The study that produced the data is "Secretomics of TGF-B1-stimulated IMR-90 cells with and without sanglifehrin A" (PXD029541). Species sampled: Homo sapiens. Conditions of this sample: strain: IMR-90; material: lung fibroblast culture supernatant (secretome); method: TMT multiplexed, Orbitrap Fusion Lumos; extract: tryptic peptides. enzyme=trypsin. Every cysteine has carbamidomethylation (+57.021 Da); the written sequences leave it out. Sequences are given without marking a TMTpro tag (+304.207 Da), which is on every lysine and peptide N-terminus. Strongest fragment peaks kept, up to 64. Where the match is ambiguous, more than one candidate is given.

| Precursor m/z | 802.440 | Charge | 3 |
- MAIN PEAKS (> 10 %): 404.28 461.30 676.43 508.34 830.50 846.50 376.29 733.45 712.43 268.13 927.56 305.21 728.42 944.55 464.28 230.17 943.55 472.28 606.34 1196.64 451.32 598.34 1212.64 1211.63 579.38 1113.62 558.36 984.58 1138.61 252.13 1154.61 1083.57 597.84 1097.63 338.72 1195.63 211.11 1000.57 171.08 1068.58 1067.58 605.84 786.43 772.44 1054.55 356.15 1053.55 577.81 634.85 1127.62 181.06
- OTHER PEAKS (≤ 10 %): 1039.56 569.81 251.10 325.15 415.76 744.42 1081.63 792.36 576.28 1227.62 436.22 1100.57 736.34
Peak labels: 171.08 internal-P[Oxidation]G; 211.11 internal-PP[Oxidation]; 252.13 internal-GPP; 268.13 internal-GPP[Oxidation]; 305.21 tag ion; 325.15 internal-GPP[Oxidation]G; 338.72 y4++; 356.15 internal-PSGN; 376.29 a1; 404.28 b1; 415.76 y6++; 451.32 y1; 461.30 b2; 464.28 y7++; 508.34 y2; 558.36 b3; 579.38 y3; 597.84 y10++; 598.34 y10++ isotope; 676.43 y4; 728.42 b5; 733.45 y5; 830.50 y6; 927.56 y7; 984.58 y8; 1083.57 b9; 1097.63 y9; 1154.61 b10; 1211.63 b11; 1212.64 b11 isotope
Proposed peptides:
1. VGPP[Oxidation]GPSGNAGPP[Oxidation]GPPGPAGK: very low
2. VGPPGPSGNAGPP[Oxidation]GPP[Oxidation]GPAGK: very low
3. VGPPGP[Oxidation]SGNAGPP[Oxidation]GPPGPAGK: very low
4. VGPP[Oxidation]GPSGNAGPPGPP[Oxidation]GPAGK: very low
These differ only in where the modification sits.
Measured neutral mass: 2404.298 Da